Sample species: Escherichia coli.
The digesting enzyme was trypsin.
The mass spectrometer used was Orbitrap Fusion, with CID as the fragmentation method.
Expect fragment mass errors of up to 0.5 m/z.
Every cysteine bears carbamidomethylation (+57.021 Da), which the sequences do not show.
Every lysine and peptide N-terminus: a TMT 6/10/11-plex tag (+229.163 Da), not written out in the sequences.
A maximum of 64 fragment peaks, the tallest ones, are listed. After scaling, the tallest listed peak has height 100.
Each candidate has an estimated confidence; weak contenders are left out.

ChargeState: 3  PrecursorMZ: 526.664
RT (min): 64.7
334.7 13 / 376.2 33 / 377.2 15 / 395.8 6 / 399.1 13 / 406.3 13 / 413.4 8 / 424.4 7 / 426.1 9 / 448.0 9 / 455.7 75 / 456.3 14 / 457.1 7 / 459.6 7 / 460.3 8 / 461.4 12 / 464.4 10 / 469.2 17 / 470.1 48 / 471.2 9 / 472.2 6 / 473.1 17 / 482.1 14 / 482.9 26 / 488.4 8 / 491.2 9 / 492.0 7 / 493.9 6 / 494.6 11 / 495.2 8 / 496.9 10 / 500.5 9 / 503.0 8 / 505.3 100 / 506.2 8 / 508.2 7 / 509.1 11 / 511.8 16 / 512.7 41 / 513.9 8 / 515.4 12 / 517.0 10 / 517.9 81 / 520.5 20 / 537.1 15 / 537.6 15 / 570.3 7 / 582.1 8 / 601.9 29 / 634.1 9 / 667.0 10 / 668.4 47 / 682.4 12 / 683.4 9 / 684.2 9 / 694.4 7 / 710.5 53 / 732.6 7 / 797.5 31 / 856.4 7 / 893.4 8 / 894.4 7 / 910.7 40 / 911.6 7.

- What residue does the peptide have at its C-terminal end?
  K, lysine.

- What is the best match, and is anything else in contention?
  QIVLNLYEK (0.99)

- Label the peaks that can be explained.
  376.2  y1
505.3  y2
668.4  y3
334.7  y3++
570.3  b3
797.5  b5
910.7  b6
455.7  b6++
601.9  b8++ or y8-H2O++
506.2  y2 iso1
911.6  b6 iso1